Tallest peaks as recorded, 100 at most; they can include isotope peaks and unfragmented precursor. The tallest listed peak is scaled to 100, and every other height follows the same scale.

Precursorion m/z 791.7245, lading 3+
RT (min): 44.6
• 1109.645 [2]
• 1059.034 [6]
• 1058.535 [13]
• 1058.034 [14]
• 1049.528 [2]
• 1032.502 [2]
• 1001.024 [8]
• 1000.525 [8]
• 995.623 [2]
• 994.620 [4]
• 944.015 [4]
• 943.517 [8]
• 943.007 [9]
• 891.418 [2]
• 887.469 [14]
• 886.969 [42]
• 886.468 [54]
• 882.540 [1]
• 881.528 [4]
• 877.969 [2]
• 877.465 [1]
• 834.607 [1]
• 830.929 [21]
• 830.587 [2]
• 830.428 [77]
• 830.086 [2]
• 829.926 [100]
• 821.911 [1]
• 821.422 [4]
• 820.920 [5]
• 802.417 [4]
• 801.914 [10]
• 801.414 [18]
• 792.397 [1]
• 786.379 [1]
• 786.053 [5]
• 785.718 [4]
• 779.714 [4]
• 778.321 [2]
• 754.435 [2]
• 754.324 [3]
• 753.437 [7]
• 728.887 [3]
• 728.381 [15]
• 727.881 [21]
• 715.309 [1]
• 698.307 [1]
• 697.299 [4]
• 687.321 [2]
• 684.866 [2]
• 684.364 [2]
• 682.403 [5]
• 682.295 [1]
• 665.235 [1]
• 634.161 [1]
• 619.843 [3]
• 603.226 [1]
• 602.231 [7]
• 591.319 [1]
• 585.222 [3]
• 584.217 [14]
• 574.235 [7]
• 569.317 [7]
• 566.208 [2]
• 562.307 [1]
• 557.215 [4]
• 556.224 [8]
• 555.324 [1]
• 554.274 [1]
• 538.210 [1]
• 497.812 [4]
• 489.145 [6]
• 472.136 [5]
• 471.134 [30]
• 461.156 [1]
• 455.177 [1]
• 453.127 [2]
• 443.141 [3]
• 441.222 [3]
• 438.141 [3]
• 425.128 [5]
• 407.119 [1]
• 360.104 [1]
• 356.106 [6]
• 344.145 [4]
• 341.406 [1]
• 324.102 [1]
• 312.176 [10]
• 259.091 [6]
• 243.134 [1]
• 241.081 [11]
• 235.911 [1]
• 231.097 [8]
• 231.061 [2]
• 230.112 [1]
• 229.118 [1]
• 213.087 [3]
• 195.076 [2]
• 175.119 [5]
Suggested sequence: EEDDLLGFSEEDLKAIKEHR (high)
PTMs: none
Elemental formula: C102H161N27O38
Theoretical neutral mass: 2372.1496 Da
Mass error: +0.9 ppm
Matched intensity: 91%
Bonds covered: 18 of 19
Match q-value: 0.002
Measured neutral mass: 2372.152 Da
Peak assignments: 175.119 is y1, 312.176 is y2, 441.222 is y3, 569.317 is y4, 682.403 is y5, 753.437 is y6, 881.528 is y7, 994.620 is y8, 497.812 is y8++, 1109.645 is y9, 555.324 is y9++, 619.843 is y10++, 684.364 is y11++, 727.881 is y12++, 801.414 is y13++, 829.926 is y14++, 886.468 is y15++, 943.007 is y16++, 1000.525 is y17++, 1058.034 is y18++, 259.091 is b2, 489.145 is b4, 602.231 is b5, 715.309 is b6, 820.920 is y14-H2O++, 877.465 is y15-H2O++, 1049.528 is y18-NH3++, 241.081 is b2-H2O, 356.106 is b3-H2O, 471.134 is b4-H2O, 584.217 is b5-H2O, 697.299 is b6-H2O, 754.324 is b7-H2O, 231.097 is a2, 574.235 is a5, 687.321 is a6, 785.718 is prec-H2O+++, 229.118 is internal DL, 231.061 is internal DD, 344.145 is internal DDL, 360.104 is internal EDD, 472.136 is b4-H2O iso1, 585.222 is b5-H2O iso1, 684.866 is y11++ iso1, 698.307 is b6-H2O iso1, 728.381 is y12++ iso1, 728.887 is y12++ iso2, 754.435 is y6 iso1, 786.053 is prec-H2O+++ iso1, 801.914 is y13++ iso1, 802.417 is y13++ iso2, 821.422 is y14-H2O++ iso1, 830.428 is y14++ iso1, 830.929 is y14++ iso2, 877.969 is y15-H2O++ iso1, 886.969 is y15++ iso1, 887.469 is y15++ iso2, 943.517 is y16++ iso1, 944.015 is y16++ iso2, 995.623 is y8 iso1, 1001.024 is y17++ iso1, 1058.535 is y18++ iso1, 1059.034 is y18++ iso2

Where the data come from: Conditions of this sample: organism: Tityus metuendus; material: crude soluble venom; extract: multi-enzymatic limited digestion (trypsin, Glu-C, chymotrypsin); method: nanoLC-MS/MS, Q Exactive Plus, positive mode, DDA Top12. MS/MS fragmentation: HCD.